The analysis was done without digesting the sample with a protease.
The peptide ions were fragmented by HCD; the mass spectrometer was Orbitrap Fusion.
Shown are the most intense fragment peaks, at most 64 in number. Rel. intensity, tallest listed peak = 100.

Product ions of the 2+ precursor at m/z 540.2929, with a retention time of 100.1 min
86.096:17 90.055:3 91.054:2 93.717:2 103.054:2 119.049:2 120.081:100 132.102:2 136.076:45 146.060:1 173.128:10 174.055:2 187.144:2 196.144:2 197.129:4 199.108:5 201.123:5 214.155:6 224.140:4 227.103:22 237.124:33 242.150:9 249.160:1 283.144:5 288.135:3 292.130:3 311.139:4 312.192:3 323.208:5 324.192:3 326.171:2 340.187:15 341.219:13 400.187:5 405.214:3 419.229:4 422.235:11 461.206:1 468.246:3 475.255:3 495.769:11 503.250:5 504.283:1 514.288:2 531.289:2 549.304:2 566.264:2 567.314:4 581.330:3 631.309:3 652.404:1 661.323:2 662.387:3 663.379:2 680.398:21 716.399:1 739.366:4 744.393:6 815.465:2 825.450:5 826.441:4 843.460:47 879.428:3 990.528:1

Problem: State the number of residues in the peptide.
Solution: 9 amino acid residues.

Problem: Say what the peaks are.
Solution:
90.055  y(1)
237.124  y(2)
400.187  y(3)
739.366  y(6)
242.150  b(2)
341.219  b(3)
567.314  b(5)
680.398  b(6)
843.460  b(7)
990.528  b(8)
224.140  b(2)-H2O
323.208  b(3)-H2O
324.192  b(3)-NH3
549.304  b(5)-H2O
662.387  b(6)-H2O
825.450  b(7)-H2O
826.441  b(7)-NH3
214.155  a(2)
652.404  a(6)
815.465  a(7)
531.289  precursor-H2O 2+
197.129  int VP
199.108  int PE-CO
227.103  int PE
283.144  int YF-CO
311.139  int YF
326.171  int VPE
340.187  int PEI
503.250  int PEIY
86.096  L/I immonium
120.081  F immonium
136.076  Y immonium

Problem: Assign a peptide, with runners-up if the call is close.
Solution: QLVPEIYFA (firm, 99%)

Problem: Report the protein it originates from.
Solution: E3 ubiquitin-protein ligase UBR1 (UBR1, Q8IWV7), residues 45 to 53.